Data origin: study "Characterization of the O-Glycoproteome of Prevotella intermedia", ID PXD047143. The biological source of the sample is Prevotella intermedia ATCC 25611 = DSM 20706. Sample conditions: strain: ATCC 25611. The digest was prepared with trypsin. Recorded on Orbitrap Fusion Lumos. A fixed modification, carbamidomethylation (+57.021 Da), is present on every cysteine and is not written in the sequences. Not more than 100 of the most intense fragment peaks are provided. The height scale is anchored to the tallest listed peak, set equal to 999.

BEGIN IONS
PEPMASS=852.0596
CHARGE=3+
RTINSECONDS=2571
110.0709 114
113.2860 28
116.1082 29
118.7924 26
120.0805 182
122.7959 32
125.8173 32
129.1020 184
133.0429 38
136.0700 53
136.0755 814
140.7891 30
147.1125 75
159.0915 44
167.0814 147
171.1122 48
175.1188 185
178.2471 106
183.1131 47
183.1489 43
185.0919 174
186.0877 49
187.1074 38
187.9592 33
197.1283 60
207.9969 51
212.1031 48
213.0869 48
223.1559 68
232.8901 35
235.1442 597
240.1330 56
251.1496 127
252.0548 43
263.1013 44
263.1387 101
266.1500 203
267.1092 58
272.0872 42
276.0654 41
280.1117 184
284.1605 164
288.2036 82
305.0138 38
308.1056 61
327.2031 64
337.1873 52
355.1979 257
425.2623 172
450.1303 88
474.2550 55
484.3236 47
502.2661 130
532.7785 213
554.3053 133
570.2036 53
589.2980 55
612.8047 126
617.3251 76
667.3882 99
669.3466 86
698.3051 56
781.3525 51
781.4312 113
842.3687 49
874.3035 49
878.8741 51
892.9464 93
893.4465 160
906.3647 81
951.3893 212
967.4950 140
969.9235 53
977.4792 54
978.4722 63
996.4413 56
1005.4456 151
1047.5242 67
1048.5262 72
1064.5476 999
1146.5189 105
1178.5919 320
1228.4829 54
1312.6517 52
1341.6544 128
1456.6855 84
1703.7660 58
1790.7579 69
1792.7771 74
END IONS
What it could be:
- YVPSVAFSSCDYNPDANLEHLR (99%)
Error: -1.0 ppm; Share of listed intensity explained: 67%; Bond coverage: 13 of 21; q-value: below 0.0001; Source protein: 5'-nucleotidase SurE (surE, A0A1P8JMH6); Organism: Prevotella intermedia; Precursor neutral mass: 2553.157 Da
Fragment annotation: y1 (175.1188), y2 (288.2036), y3 (425.2623), y4 (554.3053), y5 (667.3882), y6 (781.4312), y8 (967.4950), y9 (1064.5476), y9(2+) (532.7785), y10 (1178.5919), y11 (1341.6544), y12 (1456.6855), y20(2+) (1146.5189), b2 (263.1387), b6 (617.3251), y9-17 (1047.5242), a2 (235.1442), int(PS-18) (167.0814), int(VA) (171.1122), int(PS) (185.0919), int(AN) (186.0877), int(SV) (187.1074), int(VP) (197.1283), int(NP) (212.1031), int(PD) (213.0869), int(HL-28) (223.1559), int(HL) (251.1496), int(VPS-18) (266.1500), int(EH) (267.1092), int(CD) (276.0654), int(VPS) (284.1605), int(PSVA) (355.1979), int(SSCD) (450.1303), int(PSVAF) (502.2661), int(PSVAFS) (589.2980), imm(H) (110.0709), imm(F) (120.0805), imm(C(cam)) (133.0429), imm(Y) (136.0755), y9-17 M+1 (1048.5262)